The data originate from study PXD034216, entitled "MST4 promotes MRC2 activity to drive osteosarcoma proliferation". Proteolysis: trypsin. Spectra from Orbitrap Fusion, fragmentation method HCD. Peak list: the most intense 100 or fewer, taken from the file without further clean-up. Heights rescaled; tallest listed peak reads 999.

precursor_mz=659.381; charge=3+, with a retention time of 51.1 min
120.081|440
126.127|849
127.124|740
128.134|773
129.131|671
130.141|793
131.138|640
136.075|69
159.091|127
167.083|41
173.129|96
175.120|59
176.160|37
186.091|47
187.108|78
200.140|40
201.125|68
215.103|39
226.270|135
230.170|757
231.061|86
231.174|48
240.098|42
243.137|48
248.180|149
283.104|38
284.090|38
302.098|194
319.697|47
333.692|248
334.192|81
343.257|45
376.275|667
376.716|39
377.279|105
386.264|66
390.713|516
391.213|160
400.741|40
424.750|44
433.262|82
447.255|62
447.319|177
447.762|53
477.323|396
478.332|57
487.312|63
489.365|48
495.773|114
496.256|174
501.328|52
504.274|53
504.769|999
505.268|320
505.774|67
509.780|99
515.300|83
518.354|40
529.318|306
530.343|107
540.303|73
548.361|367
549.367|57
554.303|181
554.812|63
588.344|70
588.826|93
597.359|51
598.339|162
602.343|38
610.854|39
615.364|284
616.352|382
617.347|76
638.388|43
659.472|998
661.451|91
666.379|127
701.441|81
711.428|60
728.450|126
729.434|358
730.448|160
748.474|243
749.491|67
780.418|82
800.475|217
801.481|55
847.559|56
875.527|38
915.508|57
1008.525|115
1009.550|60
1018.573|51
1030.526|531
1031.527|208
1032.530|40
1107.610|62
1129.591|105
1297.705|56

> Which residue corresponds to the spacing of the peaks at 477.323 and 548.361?
They sit 71.038 apart, and that matches alanine (A) (residue mass 71.037).

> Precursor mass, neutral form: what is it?
Mass (neutral) 1975.121 Da, computed as (m/z − 1.00728) × 3.

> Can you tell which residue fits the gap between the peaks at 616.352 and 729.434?
Subtraction gives 113.082, which matches the residue mass of leucine or isoleucine (L/I) (113.084).

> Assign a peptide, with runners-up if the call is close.
(tmt)-GVETIAN(deam)DVVSLATK(tmt), probability 0.99

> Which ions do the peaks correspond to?
126.127 [tag reporter], 130.141 [tag reporter], 128.134 [tag reporter], 230.170 [cleaved tag], 127.124 [tag reporter], 129.131 [tag reporter], 376.275 [y1], 131.138 [tag reporter], 1030.526 [b8], 477.323 [y2], 616.352 [b4], 548.361 [y3], 729.434 [b5], 748.474 [y5], 800.475 [b6], 1031.527 [b8 M+1], 302.098 [int AN(deam)D], 598.339 [b4-H2O], 530.343 [y3-H2O], 377.279 [y1 M+1], 1129.591 [b9], 588.826 [y9^2], 661.451 [y4], 515.300 [b3], 701.441 [a5], 386.264 [b2], 487.312 [a3], 711.428 [b5-H2O], 549.367 [y3 M+1], 915.508 [b7], 1297.705 [b11-H2O], 847.559 [y6], 801.481 [b6 M+1], 231.174 [cleaved tag M+1], 1032.530 [b8 M+2]

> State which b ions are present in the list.
b2, b3, b4, b5, b6, b7, b8 and b9.

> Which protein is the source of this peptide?
Dihydrolipoyllysine-residue acetyltransferase component of pyruvate dehydrogenase complex, mitochondrial (DLAT, P10515), residues 533 to 547.

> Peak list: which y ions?
y1, y2, y3, y4, y5, y6 and y9.